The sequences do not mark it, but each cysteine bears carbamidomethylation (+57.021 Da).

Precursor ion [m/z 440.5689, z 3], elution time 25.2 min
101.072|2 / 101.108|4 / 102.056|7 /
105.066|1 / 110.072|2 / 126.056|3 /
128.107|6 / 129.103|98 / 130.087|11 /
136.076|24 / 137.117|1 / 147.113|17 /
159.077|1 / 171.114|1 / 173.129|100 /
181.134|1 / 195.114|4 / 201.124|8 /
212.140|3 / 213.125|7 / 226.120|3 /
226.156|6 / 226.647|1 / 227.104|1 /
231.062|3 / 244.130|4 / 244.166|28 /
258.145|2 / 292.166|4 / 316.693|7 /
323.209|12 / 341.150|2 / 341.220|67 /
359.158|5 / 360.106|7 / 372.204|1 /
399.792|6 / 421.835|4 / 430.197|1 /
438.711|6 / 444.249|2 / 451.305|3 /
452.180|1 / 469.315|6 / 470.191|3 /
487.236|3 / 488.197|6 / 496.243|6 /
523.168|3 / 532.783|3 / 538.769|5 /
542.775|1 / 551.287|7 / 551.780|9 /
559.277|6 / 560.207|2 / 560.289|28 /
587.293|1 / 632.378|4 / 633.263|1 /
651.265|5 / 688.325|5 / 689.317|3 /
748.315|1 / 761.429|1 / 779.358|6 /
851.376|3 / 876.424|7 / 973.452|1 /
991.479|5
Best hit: SIKDDEYKPPK [near certain]
Molecular formula: C59H94N14O20; Bonds covered: 9 of 10; Protein: Zinc transporter 7 (SLC30A7, Q8NEW0); Position in protein: 5-15; Species: Homo sapiens; Neutral mass: 1318.685 Da
Explained peaks: 101.108 -> Imm-K, 102.056 -> Imm-E, 129.103 -> y1-H2O, 130.087 -> y1-NH3, 136.076 -> Imm-Y, 147.113 -> y1, 171.114 -> y3++, 173.129 -> a2, 195.114 -> int. PP, 201.124 -> b2, 226.156 -> y2-H2O, 226.647 -> y4-NH3++, 231.062 -> int. DD, 244.130 -> int. KD, 244.166 -> y2, 292.166 -> int. YK, 316.693 -> y5++, 323.209 -> y3-H2O, 341.220 -> y3, 359.158 -> int. KDD, 360.106 -> int. DDE, 372.204 -> y6-H2O++, 444.249 -> b4, 451.305 -> y4-H2O, 469.315 -> y4, 487.236 -> y8-H2O++, 488.197 -> int. KDDE, 496.243 -> y8++, 523.168 -> int. DDEY, 538.769 -> b9++, 551.287 -> y9-H2O++, 551.780 -> y9-NH3++, 559.277 -> b5, 560.289 -> y9++, 587.293 -> b10++, 632.378 -> y5, 688.325 -> b6, 761.429 -> y6, 851.376 -> b7, 991.479 -> y8

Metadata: The origin of the sample is Homo sapiens. Peptide fragmentation: HCD.